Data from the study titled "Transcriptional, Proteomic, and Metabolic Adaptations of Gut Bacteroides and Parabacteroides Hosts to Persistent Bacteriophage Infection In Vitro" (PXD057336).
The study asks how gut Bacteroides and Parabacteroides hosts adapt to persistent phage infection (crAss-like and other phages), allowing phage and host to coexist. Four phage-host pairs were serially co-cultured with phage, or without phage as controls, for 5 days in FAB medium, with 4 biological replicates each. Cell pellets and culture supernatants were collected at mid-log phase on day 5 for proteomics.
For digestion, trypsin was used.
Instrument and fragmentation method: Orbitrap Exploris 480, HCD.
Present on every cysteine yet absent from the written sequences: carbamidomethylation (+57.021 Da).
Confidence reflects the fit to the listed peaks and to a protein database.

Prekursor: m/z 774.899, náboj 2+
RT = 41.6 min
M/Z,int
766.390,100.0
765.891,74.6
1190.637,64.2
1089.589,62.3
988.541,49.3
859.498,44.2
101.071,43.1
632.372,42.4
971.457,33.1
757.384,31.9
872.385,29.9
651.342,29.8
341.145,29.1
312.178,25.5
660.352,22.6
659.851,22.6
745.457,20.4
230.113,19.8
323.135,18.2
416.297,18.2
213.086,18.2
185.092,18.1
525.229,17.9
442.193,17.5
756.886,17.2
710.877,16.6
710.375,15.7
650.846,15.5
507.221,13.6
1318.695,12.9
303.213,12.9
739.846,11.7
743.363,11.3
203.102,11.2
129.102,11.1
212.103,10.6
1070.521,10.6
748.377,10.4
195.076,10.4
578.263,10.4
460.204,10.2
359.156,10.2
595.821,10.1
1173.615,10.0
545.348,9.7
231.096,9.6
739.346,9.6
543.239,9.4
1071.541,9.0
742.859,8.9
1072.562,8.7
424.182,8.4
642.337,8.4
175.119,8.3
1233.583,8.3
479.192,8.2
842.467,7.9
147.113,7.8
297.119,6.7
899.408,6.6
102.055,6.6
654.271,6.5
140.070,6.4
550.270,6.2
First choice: ETQTTENLSELRK
Certainty: secure, 99%
PTMs: none | Molecular formula: C63H109N19O26 | Cleavages seen: 11 of 12 | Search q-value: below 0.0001
What each peak is:
147.113	y1
303.213	y2
416.297	y3
632.372	y5
745.457	y6
859.498	y7
988.541	y8
1089.589	y9
1190.637	y10
595.821	y10++
1318.695	y11
659.851	y11++
710.375	y12++
231.096	b2
359.156	b3
460.204	b4
129.102	y1-H2O
842.467	y7-NH3
1072.562	y9-NH3
1173.615	y10-NH3
650.846	y11-H2O++
651.342	y11-NH3++
213.086	b2-H2O
341.145	b3-H2O
442.193	b4-H2O
543.239	b5-H2O
899.408	b8-H2O
102.055	a1
203.102	a2
765.891	p-H2O++
212.103	int TQ-H2O
230.113	int TQ
101.071	immonium Q
660.352	y11++ 13C
710.877	y12++ 13C
766.390	p-H2O++ 13C
Probable second peptide in the scan: APM(+15.99)YVVGETTGDHR [z=2] - y1 175.119, y2 312.178, b4 479.192, b5 578.263, y8 872.385, y9 971.457, y10 1070.521, y11 1233.583